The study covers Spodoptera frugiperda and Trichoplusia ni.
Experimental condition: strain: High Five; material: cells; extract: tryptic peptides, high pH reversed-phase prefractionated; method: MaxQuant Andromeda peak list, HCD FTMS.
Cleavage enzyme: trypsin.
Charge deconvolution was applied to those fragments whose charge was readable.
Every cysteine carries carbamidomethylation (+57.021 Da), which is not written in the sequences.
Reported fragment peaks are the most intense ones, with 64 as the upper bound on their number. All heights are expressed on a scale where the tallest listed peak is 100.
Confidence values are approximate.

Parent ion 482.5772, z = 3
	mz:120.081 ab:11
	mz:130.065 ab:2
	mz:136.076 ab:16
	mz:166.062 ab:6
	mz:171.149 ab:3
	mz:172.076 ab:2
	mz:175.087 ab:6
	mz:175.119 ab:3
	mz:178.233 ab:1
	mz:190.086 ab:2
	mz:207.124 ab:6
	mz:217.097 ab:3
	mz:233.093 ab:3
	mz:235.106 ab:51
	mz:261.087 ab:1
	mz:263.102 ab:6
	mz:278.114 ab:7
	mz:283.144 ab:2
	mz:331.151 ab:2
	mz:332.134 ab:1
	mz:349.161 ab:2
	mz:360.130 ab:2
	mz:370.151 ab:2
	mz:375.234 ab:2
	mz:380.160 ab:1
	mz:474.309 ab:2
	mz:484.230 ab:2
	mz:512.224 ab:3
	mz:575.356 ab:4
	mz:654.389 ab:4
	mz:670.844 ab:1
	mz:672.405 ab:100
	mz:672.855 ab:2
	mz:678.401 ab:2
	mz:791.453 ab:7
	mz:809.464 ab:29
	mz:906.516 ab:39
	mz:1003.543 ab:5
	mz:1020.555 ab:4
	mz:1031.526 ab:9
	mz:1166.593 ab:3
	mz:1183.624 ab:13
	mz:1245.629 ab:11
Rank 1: DFYNPHPTVLSR
Reliability: 99%
Calculated monoisotopic mass: 1444.7099 Da
Precursor error: -0.1 ppm
Intensity explained: 81%
Order taken from the database: D1-F2, L10-S11
Marked peaks: 672.405 y6 | 235.106 a2 | 906.516 y8 | 809.464 y7 | 136.076 immonium Y | 1183.624 y10 | 120.081 immonium F | 791.453 y7-H2O | 278.114 int(YN) | 263.102 b2 | 1003.543 y9-NH3 | 654.389 y6-H2O | 575.356 y5 | 1020.555 y9 | 1166.593 y10-NH3 | 175.119 y1 | 512.224 int(YNPH) | 375.234 y3 | 349.161 int(NPH) | 474.309 y4